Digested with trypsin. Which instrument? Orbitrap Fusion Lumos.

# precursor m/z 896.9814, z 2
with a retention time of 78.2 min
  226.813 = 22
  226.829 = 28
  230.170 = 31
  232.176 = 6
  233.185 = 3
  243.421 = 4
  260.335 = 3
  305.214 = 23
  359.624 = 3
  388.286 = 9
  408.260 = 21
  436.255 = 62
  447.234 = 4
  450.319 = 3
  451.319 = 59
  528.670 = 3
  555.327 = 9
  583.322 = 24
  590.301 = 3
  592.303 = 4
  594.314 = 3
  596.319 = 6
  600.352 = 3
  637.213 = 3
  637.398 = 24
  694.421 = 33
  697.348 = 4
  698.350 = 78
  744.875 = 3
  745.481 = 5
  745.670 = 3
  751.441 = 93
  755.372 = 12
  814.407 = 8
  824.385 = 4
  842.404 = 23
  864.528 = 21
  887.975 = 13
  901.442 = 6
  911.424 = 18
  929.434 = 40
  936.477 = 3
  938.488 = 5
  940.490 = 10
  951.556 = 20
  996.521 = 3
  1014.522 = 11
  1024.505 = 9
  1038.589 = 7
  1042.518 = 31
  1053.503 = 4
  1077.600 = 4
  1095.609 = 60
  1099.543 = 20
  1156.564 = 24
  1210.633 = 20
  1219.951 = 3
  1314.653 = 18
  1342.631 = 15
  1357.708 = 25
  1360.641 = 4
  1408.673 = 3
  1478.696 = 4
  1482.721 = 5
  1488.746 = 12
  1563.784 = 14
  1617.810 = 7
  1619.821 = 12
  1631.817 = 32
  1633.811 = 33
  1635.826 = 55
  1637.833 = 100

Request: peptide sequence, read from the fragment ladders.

The 2+ precursor at m/z 896.9814 corresponds to a neutral mass of 1791.948 Da.

y ions: C-terminus first, starting mass water plus a proton (19.018):
y1 451.319: +432.301 = K(+304.21)
y2 637.398: +186.079 = W
y3 694.421: +57.023 = G
y4 751.441: +57.020 = G
y5 864.528: +113.087 = L/I
y6 951.556: +87.028 = S
y7 1038.589: +87.033 = S
y8 1095.609: +57.020 = G
y9 1210.633: +115.024 = D
y10 1357.708: +147.075 = F
Final y -> MH+: 435.25 = M with the terminal +304.21

b ions read from the N-terminal end; the starting point is a proton (1.007):
b1 436.255: +435.248 = M with the terminal +304.21
b2 583.322: +147.067 = F
b3 698.350: +115.028 = D
b4 755.372: +57.022 = G
b5 842.404: +87.032 = S
b6 929.434: +87.030 = S
b7 1042.518: +113.084 = L/I
b8 1099.543: +57.025 = G
b9 1156.564: +57.021 = G
b10 1342.631: +186.067 = W
The gap from the last b ion to the whole peptide (MH+, less water) is 432.31, which corresponds to K(+304.21)

The matched peptide reads [+304.2071]-MFDGSSIGGWK[+304.2071] and has a calculated mass of 1791.947 Da. The masses do not tell L from I, so that choice is not read from the ladders.

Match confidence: 99%
Interpreted peaks: cleaved tag 305.214 | a1 408.260 | b1 436.255 | y1 451.319 | a2 555.327 | b2 583.322 | y2 637.398 | y3 694.421 | b3 698.350 | y4 751.441 | b4 755.372 | a5 814.407 | b5-H2O 824.385 | b5 842.404 | y5 864.528 | p-H2O^2+ 887.975 | a6 901.442 | b6-H2O 911.424 | b6 929.434 | y6 951.556 | a7 1014.522 | b7-H2O 1024.505 | y7 1038.589 | b7 1042.518 | y8-H2O 1077.600 | y8 1095.609 | b8 1099.543 | b9 1156.564 | y9 1210.633 | a10 1314.653 | b10 1342.631 | y10 1357.708